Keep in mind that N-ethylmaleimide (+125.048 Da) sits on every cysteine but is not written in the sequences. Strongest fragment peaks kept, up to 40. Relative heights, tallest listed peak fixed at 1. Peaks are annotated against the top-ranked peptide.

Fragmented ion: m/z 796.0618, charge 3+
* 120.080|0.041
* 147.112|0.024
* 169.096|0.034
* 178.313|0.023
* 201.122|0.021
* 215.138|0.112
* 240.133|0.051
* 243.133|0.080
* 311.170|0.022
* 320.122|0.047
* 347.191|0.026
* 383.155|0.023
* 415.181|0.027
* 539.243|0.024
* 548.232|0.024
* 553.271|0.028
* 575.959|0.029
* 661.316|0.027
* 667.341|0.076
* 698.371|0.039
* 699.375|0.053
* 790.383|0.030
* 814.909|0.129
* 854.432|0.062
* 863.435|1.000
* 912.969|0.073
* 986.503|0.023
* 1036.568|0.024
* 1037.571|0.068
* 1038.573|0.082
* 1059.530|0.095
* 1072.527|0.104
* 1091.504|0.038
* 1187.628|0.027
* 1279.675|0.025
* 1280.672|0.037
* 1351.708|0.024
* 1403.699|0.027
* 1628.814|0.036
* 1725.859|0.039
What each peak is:
147.112  y1 +K
347.191  y3 +AE
1059.530  y10
1187.628  y11 +K
1403.699  y13 +SE
1628.814  y15 +PQ
814.909  y15 2+
1725.859  y16 +P
863.435  y16 2+
912.969  y17 2+ +V
986.503  y18 2+ +F
1072.527  y20 2+ +GD
243.133  b2 +LE
415.181  b4 +GD
661.316  b6 +FV
854.432  y16-H2O 2+
215.138  a2
790.383  parent-NH3 3+
201.122  int SL
320.122  int GDF
539.243  int PPQSE
667.341  int PPQSEK
120.080  imm(F)
Peptide candidates: {"LEGDFVPPQSEKPTGQESLAEK": "90%"}
Modifications: none
Calculated monoisotopic mass: 2385.1700 Da
Matched intensity: 77%
Observed mass: 2385.164 Da
Order not fixed by the main ion series: L1-E2, G3-D4, P8-Q9, S10-E11, P13-L19, A20-E21

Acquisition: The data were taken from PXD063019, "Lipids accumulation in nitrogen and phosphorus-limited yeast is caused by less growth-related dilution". The study covers Yarrowia lipolytica and Rhodotorula toruloides. Sample details: strain: IFO0880; material: cells; method: label-free data-dependent acquisition, Orbitrap Fusion Lumos. Cleavage enzyme: trypsin. Fragmentation | HCD.